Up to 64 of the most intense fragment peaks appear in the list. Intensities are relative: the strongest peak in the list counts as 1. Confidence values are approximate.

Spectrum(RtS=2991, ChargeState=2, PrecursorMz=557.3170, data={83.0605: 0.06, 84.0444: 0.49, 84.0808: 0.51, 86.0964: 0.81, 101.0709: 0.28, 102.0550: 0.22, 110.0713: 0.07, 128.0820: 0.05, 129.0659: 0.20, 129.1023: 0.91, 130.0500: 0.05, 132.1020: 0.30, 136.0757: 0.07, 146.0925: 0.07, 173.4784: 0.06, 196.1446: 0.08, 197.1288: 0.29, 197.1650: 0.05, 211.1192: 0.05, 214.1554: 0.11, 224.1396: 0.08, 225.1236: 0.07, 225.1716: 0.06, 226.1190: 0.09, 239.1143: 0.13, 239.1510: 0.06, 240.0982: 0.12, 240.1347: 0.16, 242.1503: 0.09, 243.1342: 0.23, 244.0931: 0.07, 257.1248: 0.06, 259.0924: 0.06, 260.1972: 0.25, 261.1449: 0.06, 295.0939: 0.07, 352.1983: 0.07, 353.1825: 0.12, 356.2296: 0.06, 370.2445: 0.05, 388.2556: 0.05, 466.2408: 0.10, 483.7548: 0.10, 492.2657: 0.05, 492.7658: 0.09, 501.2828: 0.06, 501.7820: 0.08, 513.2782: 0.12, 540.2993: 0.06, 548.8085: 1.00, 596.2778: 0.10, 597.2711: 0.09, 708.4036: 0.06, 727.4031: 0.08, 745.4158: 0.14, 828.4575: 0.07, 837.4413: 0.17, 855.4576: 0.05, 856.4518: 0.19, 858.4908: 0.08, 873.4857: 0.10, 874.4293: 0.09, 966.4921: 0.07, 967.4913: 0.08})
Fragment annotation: [(132.1020, "y1"), (260.1972, "y2"), (388.2556, "y3"), (242.1503, "b2"), (370.2445, "y3-H2O"), (727.4031, "y6-NH3"), (855.4576, "y7-NH3"), (224.1396, "b2-H2O"), (225.1236, "b2-NH3"), (352.1983, "b3-H2O"), (353.1825, "b3-NH3"), (466.2408, "b4-H2O"), (596.2778, "b5-NH3"), (101.0709, "a1"), (214.1554, "a2"), (548.8085, "precursor-NH3(2+)"), (84.0444, "E-H2O immonium"), (84.0808, "K-NH3 immonium"), (86.0964, "L/I immonium"), (102.0550, "E immonium")]
Ranking:
1. QLQNEIQKL	98%
Modifications: none
Monoisotopic mass: 1112.6190 Da
Precursor mass error: +0.4 ppm
Matched intensity: 49%
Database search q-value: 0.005
Protein match: Guanylate-binding protein 3 (GBP3, Q9H0R5)
Position in protein: 569-577
Organism: Homo sapiens
Measured neutral mass: 1112.619 Da

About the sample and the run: Source species: Homo sapiens. Conditions of this sample: run type: fraction series; strain: SK-N-MC expressing HLA-A*02:01; material: cells; health: Ewing sarcoma; treatment: interferon gamma; dose: 100 IU/mL; time: 24 h; extract: HLA class I peptides (bb7.2 immunoprecipitation); fraction: 8. Sample preparation did not include digestion with a protease. Mass spectrometer Orbitrap Fusion, fragmentation HCD.